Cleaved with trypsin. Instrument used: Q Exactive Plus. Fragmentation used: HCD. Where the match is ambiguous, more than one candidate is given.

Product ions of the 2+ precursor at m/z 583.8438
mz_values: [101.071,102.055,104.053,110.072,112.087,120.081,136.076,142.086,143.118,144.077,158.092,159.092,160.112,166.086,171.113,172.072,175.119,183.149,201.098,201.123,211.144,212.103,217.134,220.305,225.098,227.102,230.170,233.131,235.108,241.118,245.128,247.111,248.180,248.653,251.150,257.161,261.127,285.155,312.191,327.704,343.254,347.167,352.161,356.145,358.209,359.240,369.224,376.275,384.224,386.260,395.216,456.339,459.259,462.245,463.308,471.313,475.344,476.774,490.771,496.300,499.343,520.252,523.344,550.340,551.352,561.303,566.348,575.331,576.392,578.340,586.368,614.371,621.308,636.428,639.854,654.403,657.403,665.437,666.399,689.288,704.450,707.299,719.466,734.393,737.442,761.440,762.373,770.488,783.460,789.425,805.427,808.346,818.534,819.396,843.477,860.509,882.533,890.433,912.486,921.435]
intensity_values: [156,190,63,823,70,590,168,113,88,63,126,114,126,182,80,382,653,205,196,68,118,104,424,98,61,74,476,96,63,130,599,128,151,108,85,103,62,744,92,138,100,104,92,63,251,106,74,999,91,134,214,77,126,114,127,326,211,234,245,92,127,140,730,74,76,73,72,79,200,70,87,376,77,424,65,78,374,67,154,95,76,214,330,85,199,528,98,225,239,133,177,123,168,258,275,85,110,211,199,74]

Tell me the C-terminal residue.
K = lysine.

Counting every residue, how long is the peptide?
Its length is 8 residues.

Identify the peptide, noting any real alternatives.
NGLVM(+15.99)IFK(+229.16) (prob. 0.99)

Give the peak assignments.
376.275 -> y1, 285.155 -> b3, 523.344 -> y2, 120.081 -> immonium F, 230.170 -> whole tag, 636.428 -> y3, 172.072 -> b2, 719.466 -> y4-CH4SO, 783.460 -> y4, 818.534 -> y5-CH4SO, 882.533 -> y5, 257.161 -> a3, 384.224 -> b4, 575.331 -> p-NH3++, 104.053 -> immonium M, 144.077 -> a2

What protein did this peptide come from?
Large ribosomal subunit protein uL3 (rplC, A0A6P1ZDV1), residues 199 to 206.